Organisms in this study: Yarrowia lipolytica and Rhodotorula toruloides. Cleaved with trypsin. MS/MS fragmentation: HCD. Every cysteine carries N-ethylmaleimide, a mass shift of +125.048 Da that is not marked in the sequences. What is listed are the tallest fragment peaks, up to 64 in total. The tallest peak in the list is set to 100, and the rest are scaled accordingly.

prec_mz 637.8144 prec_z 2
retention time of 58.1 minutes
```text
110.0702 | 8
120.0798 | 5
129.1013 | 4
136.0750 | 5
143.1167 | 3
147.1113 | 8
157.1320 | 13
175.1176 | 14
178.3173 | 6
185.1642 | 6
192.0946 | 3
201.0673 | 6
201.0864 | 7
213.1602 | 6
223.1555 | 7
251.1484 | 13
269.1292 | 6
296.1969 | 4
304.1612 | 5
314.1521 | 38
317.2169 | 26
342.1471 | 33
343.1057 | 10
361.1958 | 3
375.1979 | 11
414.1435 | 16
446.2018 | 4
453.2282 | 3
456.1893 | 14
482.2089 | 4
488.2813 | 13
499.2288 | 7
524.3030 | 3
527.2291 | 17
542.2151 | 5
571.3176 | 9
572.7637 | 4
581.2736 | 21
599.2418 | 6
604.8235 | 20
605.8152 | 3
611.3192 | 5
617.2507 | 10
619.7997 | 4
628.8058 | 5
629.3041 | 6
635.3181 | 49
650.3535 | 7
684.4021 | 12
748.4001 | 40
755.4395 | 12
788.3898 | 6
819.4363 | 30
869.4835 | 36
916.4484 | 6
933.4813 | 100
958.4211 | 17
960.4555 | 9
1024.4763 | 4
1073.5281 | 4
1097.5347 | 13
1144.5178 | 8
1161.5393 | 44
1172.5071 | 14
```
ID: ICNAIM[Oxidation]LAER (confident)
Mods: oxidation on M6
Calculated mass: 1273.6159 Da
Bonds covered: 9 of 9
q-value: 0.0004
Measured neutral mass: 1273.614 Da
Order not shown by the fragments: none
Matched peaks:
ion	m/z
y1	175.1176
int(AE)	201.0864
y2	304.1612
a2	314.1521
b2	342.1471
int(CN)	343.1057
y3	375.1979
int(CNA)	414.1435
b3	456.1893
y4	488.2813
a4	499.2288
b4	527.2291
y5-CH4SO	571.3176
y9-NH3++	572.7637
y9++	581.2736
parent-CH4SO++	605.8152
parent-H2O++	628.8058
parent-NH3++	629.3041
y5	635.3181
y6-CH4SO	684.4021
y6	748.4001
y7-CH4SO	755.4395
y7	819.4363
y8-CH4SO	869.4835
y8-NH3	916.4484
y8	933.4813
y9-CH4SO	1097.5347
y9-NH3	1144.5178
y9	1161.5393